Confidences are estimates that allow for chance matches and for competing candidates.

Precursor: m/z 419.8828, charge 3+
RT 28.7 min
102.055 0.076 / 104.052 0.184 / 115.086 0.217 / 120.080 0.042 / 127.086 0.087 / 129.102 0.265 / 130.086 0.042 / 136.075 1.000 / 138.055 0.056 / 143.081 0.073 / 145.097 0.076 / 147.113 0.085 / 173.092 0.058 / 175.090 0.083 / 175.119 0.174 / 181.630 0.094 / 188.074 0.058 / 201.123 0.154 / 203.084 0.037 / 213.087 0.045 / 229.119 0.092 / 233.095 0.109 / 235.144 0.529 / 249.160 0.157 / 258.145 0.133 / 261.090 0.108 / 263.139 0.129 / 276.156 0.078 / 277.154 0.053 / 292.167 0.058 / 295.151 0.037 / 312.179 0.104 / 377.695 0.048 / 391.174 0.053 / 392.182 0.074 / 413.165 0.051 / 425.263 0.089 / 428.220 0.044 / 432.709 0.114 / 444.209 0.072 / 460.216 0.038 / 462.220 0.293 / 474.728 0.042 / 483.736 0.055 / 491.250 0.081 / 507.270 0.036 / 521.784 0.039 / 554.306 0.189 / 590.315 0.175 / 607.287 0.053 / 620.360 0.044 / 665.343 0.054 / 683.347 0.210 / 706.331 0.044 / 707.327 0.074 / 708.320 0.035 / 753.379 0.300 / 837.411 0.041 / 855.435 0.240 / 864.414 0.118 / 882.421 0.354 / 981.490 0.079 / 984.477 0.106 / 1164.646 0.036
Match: IYVEYKGEEK (99%)
PTMs: none
Calculated monoisotopic mass: 1256.6289 Da
Explained intensity: 58%
Cleavages seen: 7 of 9
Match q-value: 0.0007
Observed mass: 1256.627 Da
Stretches of unproven order: I1-Y2, G7-E8
Marked peaks: immonium E (102.055) | y1-H2O (129.102) | y1-NH3 (130.086) | immonium Y (136.075) | y1 (147.113) | int(VE-CO) (201.123) | int(VE) (229.119) | int(YV-CO) (235.144) | a2 (249.160) | y2-H2O (258.145) | int(YV) (263.139) | y2 (276.156) | b2 (277.154) | int(YK) (292.167) | int(YVE) (392.182) | y7-H2O++ (432.709) | y4-H2O (444.209) | y4 (462.220) | y8++ (491.250) | y5 (590.315) | y6 (753.379) | y7-H2O (864.414) | y7 (882.421) | y8 (981.490)

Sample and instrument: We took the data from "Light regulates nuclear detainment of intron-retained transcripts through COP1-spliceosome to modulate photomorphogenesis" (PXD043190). The analysed material came from Arabidopsis thaliana. The digestion used trypsin. The mass spectrometer used was Orbitrap Fusion, with HCD as the fragmentation method.